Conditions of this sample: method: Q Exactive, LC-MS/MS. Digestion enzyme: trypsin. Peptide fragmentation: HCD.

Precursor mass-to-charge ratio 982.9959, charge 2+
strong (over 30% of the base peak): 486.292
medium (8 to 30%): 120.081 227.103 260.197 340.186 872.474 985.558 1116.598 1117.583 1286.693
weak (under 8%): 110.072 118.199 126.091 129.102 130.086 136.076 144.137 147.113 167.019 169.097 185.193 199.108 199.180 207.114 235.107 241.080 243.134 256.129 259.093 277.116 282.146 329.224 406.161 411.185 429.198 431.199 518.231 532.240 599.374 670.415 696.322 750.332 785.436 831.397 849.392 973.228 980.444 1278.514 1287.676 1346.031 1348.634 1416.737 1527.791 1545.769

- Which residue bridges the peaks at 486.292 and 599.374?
  Between the peaks lies a gap of 113.082, matching leucine or isoleucine (L/I), for which the residue mass is 113.084.

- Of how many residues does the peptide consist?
  17 amino acid residues.

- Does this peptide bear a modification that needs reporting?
  Yes. To be listed: acetylation on K7.

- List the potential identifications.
  VSSFEEK[Acetyl]MISDAIPELK - 95%

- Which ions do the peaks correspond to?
  147.113 y1; 260.197 y2; 486.292 y4; 599.374 y5; 670.415 y6; 785.436 y7; 872.474 y8; 985.558 y9; 1116.598 y10; 1286.693 y11; 849.392 b7; 980.444 b8; 129.102 y1-H2O; 130.086 y1-NH3; 169.097 b2-H2O; 256.129 b3-H2O; 532.240 b5-H2O; 831.397 b7-H2O; 199.108 internal-PE-CO; 207.114 internal-SF-CO; 227.103 internal-PE; 235.107 internal-SF; 241.080 internal-EE-H2O; 243.134 internal-EL; 259.093 internal-EE; 277.116 internal-FE; 340.186 internal-IPE; 406.161 internal-FEE; 411.185 internal-EEK[Acetyl]-H2O; 429.198 internal-EEK[Acetyl]; 431.199 internal-EK[Acetyl]M; 120.081 immonium F; 126.091 immonium K(ac)-NH3

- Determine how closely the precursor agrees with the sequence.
  That is an error of -2.0 ppm, since the calculated m/z is 982.9979.

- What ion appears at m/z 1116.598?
  The m/z 1116.598 peak is y10, meaning the last 10 residues (MISDAIPELK), charge 1+.

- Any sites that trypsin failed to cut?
  Zero.

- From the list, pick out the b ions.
  b7 and b8.